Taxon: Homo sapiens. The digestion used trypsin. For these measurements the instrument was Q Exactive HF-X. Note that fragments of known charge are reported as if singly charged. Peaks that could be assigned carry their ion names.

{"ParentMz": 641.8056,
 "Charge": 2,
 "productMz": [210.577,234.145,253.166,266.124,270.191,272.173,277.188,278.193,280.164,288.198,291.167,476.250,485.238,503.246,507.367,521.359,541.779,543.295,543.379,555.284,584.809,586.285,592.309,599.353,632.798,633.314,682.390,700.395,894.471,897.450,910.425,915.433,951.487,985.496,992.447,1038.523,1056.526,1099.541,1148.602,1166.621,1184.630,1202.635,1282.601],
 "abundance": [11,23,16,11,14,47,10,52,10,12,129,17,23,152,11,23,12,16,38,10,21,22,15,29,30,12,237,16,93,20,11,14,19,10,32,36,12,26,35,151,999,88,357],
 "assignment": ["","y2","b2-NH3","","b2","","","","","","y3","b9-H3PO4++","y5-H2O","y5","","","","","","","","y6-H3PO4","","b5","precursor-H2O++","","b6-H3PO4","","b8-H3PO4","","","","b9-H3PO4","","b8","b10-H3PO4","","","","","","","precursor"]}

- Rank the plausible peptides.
  LRESLT[Phospho]PDGSK (99%)

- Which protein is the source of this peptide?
  Centrosomal protein of 85 kDa-like (CEP85L, Q5SZL2), residues 114 to 124.

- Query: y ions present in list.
  y2, y3 and y5.

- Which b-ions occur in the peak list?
  b2, b5 and b8.